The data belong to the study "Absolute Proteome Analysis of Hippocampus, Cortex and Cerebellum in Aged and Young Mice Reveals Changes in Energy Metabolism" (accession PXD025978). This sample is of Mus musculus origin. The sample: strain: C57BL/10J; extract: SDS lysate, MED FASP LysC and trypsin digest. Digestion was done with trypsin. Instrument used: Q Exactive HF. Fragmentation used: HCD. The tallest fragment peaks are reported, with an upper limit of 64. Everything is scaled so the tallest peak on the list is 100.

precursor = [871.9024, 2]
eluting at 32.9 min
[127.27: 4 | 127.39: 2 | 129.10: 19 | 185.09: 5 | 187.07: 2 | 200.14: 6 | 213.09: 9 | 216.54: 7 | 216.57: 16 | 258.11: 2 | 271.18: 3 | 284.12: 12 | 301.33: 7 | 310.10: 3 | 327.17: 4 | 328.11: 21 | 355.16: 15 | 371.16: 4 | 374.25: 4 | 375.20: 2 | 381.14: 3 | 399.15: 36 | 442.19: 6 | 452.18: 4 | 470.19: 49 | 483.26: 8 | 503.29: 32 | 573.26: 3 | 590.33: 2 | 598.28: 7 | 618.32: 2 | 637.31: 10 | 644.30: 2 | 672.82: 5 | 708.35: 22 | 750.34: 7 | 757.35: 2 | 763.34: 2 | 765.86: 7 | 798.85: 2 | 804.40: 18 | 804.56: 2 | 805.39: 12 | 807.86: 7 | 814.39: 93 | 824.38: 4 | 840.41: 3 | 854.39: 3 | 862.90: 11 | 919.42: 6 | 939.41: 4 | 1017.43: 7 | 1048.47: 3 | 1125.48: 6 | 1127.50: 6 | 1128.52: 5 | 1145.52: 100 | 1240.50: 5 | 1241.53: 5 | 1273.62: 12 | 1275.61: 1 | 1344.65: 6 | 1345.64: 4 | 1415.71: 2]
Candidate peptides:
* DPDAAKPEDWDERAK [99%]
PTMs: none
Theoretical neutral mass: 1741.7907 Da
Error: -0.3 ppm
Intensity explained: 87%
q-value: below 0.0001
Protein: Calreticulin (Calr, P14211)
Organism: Mus musculus
Neutral mass: 1741.790 Da
Peak assignments:
ion	m/z
y_1-H2O	129.10
a_2	185.09
DA internal	187.07
y_2-H2O	200.14
b_2	213.09
DAA internal	258.11
AAK internal	271.18
PDA internal	284.12
b_3-H2O	310.10
b_3	328.11
PDAA internal	355.16
a_4	371.16
y_3	374.25
b_4-H2O	381.14
b_4	399.15
a_5	442.19
b_5-H2O	452.18
b_5	470.19
PDAAK internal	483.26
y_4	503.29
y_9²⁺	573.26
b_6	598.28
y_5	618.32
y_10²⁺	637.31
y_11²⁺	672.82
y_12²⁺	708.35
y_13-NH3²⁺	757.35
b_13²⁺	763.34
y_13²⁺	765.86
b_14²⁺	798.85
y_6	804.40
y_14-H2O²⁺	805.39
y_14²⁺	814.39
b_8	824.38
p-H2O²⁺	862.90
y_7	919.42
b_9	939.41
y_8	1048.47
b_10	1125.48
y_9-H2O	1127.50
y_9	1145.52
b_11	1240.50
y_10	1273.62
y_11	1344.65